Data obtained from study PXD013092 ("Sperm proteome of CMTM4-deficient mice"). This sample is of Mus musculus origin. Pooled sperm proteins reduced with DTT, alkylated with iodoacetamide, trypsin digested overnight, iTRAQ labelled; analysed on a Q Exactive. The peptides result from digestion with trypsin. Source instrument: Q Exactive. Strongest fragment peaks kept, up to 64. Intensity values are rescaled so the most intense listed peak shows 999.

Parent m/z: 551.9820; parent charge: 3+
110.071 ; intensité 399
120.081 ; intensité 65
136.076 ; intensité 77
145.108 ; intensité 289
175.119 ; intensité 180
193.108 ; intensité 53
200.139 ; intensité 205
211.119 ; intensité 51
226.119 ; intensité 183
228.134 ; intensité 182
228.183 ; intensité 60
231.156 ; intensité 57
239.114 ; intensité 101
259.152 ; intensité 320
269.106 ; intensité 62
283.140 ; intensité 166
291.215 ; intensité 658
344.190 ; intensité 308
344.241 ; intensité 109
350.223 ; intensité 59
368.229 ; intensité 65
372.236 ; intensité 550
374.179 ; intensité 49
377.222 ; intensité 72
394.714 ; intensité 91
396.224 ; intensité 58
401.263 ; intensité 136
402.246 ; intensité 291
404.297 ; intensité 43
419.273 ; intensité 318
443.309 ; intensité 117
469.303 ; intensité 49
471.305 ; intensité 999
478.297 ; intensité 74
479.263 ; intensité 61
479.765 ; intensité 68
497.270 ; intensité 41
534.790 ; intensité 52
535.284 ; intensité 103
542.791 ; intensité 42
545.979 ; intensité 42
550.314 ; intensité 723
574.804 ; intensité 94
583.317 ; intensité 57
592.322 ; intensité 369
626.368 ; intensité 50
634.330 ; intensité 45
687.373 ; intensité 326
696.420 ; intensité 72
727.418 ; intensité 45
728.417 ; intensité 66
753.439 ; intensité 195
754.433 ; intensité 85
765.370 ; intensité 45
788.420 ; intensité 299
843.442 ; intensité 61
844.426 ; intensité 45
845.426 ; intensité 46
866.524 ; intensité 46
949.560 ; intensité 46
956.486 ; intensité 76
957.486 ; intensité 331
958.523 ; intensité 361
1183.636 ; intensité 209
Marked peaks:
110.07 → imm(H)
145.11 → intact tag
211.12 → int TH-28
226.12 → int PQ
231.16 → a1
239.11 → int TH
259.15 → b1
269.11 → int HM
283.14 → int PQG
291.22 → y1
344.19 → y4^2
344.24 → a2
372.24 → b2
394.71 → y5^2
396.22 → int PQGL
401.26 → y2-18
402.25 → y2-17
419.27 → y2
443.31 → a3
471.31 → b3
479.77 → y7^2
497.27 → int PQGLT
534.79 → y8-18^2
535.28 → y8-17^2
545.98 → prec-18^3
550.31 → y3
583.32 → y9-18^2
592.32 → y9^2
634.33 → int PQGLTH
687.37 → y4
696.42 → b5
753.44 → b6
788.42 → y5
866.52 → b7
949.56 → b8-18
958.52 → y7
1183.64 → y9
Candidate: [iTRAQ4plex]-NIVPQGLTHMQK[iTRAQ4plex] (very strong)
Chemical formula: C67[13C]6H124N20[15N]2O19S | Intensity explained: 79% | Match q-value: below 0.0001 | Organism: Mus musculus